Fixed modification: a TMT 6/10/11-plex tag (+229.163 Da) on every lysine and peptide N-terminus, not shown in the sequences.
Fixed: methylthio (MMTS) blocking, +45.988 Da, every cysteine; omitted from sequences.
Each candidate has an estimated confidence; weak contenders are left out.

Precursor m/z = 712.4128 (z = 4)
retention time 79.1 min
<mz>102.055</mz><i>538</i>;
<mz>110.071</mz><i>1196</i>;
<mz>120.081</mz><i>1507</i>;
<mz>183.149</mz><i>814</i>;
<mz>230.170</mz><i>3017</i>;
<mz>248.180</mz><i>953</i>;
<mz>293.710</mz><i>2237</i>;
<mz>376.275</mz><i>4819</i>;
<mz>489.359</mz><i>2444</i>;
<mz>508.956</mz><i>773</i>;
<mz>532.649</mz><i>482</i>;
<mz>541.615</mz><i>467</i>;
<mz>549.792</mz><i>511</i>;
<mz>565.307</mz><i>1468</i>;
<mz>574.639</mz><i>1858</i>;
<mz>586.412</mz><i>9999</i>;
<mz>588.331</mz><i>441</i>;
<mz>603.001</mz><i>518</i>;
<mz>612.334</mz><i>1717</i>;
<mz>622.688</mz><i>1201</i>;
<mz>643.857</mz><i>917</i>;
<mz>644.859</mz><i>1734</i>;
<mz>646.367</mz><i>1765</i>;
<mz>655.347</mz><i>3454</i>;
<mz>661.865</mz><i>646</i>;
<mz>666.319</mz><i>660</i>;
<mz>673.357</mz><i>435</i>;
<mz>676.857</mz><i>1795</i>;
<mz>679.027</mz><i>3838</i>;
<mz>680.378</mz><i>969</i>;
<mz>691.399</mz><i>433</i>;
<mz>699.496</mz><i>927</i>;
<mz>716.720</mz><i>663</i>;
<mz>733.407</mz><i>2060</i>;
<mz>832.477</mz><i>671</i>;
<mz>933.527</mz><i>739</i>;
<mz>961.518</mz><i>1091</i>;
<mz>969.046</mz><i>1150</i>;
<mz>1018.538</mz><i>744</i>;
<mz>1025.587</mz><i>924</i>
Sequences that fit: {"QFLDVEHS[Phospho]KVLEALLPLK": 0.99}
Monoisotopic mass: 2845.6327 Da
Precursor error: -3.7 ppm
Explained intensity: 73%
From protein: Fatty acid synthase (Fasn, P19096)
Species: Mus musculus
Matched peaks: 102.055 [immonium E]; 110.071 [immonium H]; 120.081 [immonium F]; 230.170 [intact tag]; 293.710 [y3++]; 376.275 [y1]; 489.359 [y2]; 541.615 [b9+++]; 549.792 [b7++]; 574.639 [b10+++]; 586.412 [y3]; 612.334 [b11+++]; 655.347 [b12+++]; 679.027 [b13+++]; 699.496 [y4]; 716.720 [b14+++]; 733.407 [b4]; 832.477 [b5]; 933.527 [b12-H3PO4++]; 961.518 [b6]; 969.046 [b13-H3PO4++]; 1025.587 [b14-H3PO4++]

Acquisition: The origin of the sample is Mus musculus. Conditions of this sample: strain: C57BL/6J; material: quadriceps muscle; extract: TiO2 phosphopeptide enrichment (acetyl-lysine flow-through); sex: female; mixed groups: young, aged, aged + Corylin, pooled reference. Proteins were digested with trypsin. The data come from Orbitrap Fusion Lumos.